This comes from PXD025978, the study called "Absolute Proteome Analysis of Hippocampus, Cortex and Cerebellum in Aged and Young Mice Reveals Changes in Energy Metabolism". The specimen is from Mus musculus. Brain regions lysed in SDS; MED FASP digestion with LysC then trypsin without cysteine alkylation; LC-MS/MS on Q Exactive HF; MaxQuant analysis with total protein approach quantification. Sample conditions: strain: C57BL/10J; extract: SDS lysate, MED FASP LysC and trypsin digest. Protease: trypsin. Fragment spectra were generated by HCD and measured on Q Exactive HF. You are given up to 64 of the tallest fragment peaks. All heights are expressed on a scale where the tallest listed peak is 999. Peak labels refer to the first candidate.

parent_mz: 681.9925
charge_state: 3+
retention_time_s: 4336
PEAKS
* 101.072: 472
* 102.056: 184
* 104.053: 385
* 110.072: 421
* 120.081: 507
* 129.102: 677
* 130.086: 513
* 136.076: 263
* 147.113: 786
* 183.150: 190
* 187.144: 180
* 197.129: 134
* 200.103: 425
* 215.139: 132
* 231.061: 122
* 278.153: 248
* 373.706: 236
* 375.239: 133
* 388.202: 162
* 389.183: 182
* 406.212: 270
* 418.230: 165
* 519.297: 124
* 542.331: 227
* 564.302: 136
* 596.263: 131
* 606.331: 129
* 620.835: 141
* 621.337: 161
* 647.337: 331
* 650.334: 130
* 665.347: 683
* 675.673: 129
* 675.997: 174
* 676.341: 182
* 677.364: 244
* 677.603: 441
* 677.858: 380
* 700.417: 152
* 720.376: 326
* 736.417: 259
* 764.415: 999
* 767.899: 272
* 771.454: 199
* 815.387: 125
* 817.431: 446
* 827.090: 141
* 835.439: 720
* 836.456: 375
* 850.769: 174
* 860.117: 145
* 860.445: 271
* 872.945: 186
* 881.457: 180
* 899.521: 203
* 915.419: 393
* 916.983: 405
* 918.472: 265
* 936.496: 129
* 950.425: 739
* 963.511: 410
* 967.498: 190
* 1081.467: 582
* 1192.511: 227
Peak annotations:
147.113 → y1
278.153 → y2
406.212 → y3
519.297 → y4
606.331 → y5
720.376 → y6
950.425 → y8
1081.467 → y9
564.302 → b4
665.347 → b5
764.415 → b6
835.439 → b7
418.230 → b7^2+
963.511 → b8
129.102 → y1-H2O
130.086 → y1-NH3
388.202 → y3-H2O
389.183 → y3-NH3
1192.511 → y10-NH3
596.263 → y10-H2O^2+
647.337 → b5-H2O
700.417 → b6-CH4SO
373.706 → b6-H2O^2+
771.454 → b7-CH4SO
817.431 → b7-H2O
736.417 → a6
675.997 → parent-H2O^3+
200.103 → internal AQ
231.061 → internal DD
101.072 → imm Q
104.053 → imm M
120.081 → imm F
Interpretation: M[Oxidation]RIFTVAQMDDNSIQMK, 0.99
Mods: oxidation on M1 | Monoisotopic mass: 2042.9588 Da | Matched intensity: 63% | Cleavages seen: 12 of 16 | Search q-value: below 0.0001 | Neutral mass: 2042.956 Da